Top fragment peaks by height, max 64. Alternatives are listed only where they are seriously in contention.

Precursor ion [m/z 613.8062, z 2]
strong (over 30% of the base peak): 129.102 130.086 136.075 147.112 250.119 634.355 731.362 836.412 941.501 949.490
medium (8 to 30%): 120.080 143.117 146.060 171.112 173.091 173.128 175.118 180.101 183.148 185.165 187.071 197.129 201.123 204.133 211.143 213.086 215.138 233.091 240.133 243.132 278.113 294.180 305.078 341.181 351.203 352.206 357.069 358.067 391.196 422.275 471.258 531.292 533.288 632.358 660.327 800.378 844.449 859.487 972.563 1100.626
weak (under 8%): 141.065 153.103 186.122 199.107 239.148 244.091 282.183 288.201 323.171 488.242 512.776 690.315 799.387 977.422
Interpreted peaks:
* 147.112 = y1
* 294.180 = y2
* 422.275 = y3
* 634.355 = y5
* 836.412 = y7
* 949.490 = y8
* 278.113 = b2
* 391.196 = b3
* 129.102 = y1-H2O
* 130.086 = y1-NH3
* 250.119 = a2
* 173.128 = internal-LS-CO
* 201.123 = internal-LS
* 213.086 = internal-DP
* 341.181 = internal-PDK
* 120.080 = immonium F
* 136.075 = immonium Y
Top hit: NYLSDPDKFK (0.99)
Mods: none; Chemical formula: C56H83N13O18; Precursor mass error: -0.0 ppm; Share of listed intensity explained: 47%; Cleavages seen: 6 of 9; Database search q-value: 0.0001; Measured neutral mass: 1225.598 Da; Order not fixed by the main ion series: N1-Y2, S4-D5, P6-D7

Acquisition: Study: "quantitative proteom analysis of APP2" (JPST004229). Sample origin: Arabidopsis thaliana. The peptides come from proteins digested with trypsin. MS instrument: Orbitrap Exploris 480 | fragmentation: HCD.